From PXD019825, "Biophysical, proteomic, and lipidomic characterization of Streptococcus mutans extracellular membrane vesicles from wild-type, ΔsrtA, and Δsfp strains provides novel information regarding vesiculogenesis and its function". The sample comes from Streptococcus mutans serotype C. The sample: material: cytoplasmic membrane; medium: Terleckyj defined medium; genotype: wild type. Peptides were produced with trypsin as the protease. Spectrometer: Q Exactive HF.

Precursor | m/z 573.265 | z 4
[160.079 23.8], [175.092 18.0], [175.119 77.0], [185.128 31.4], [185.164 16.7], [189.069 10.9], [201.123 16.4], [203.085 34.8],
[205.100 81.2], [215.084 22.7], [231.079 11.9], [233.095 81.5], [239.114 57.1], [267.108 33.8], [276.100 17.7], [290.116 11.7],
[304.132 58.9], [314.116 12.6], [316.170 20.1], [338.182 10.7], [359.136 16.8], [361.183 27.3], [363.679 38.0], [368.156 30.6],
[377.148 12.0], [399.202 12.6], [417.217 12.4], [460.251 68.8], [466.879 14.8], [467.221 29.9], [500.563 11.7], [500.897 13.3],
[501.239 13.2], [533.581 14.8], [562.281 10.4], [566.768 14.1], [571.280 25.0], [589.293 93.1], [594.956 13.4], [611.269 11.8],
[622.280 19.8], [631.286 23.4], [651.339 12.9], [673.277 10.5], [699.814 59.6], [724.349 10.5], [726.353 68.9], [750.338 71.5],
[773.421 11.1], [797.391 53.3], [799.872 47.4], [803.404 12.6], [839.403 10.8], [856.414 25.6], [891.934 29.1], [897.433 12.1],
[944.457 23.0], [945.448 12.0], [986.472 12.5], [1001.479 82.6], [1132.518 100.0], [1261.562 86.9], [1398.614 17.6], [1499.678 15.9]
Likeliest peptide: SGMTMAIVTHEMGFAHEVADR (prob. 0.99)
Modified residues: none
Molecular formula: C96H152N28O31S3
Intensity explained: 90%
Backbone bonds with an ion: 17 of 20
Source protein: Amino acid ABC transporter ATP-binding protein (IGS65_005115, A0AAX1K0P0)
Position in protein: 189-209
Neutral mass: 2289.031 Da
Residues whose order the peaks leave open: S1-M3, A19-D20
Peaks accounted for: 175.092 (MA-CO internal), 175.119 (y1), 185.128 (AI internal), 189.069 (GM internal), 201.123 (VT internal), 203.085 (MA internal), 205.100 (MT-CO internal), 215.084 (MT-H2O internal), 233.095 (MT internal), 239.114 (TH internal), 267.108 (HE internal), 276.100 (b3), 290.116 (GMT internal), 304.132 (TMA internal), 316.170 (MAI internal), 338.182 (VTH internal), 359.136 (b4-H2O), 361.183 (y3), 363.679 (y6^2), 368.156 (THE internal), 377.148 (b4), 399.202 (y7^2), 417.217 (TMAI internal), 460.251 (y4), 466.879 (y12^3), 467.221 (VTHE internal), 500.563 (y13^3), 500.897 (y13^3 M+1), 501.239 (y9^2), 533.581 (y14^3), 566.768 (y10^2), 571.280 (y15^3), 589.293 (y5), 594.956 (y16^3), 622.280 (y11-H2O^2), 631.286 (y11^2), 699.814 (y12^2), 726.353 (y6), 750.338 (y13^2), 797.391 (y7), 799.872 (y14^2), 856.414 (y15^2), 891.934 (y16^2), 944.457 (y8), 1001.479 (y9), 1132.518 (y10), 1261.562 (y11), 1398.614 (y12), 1499.678 (y13)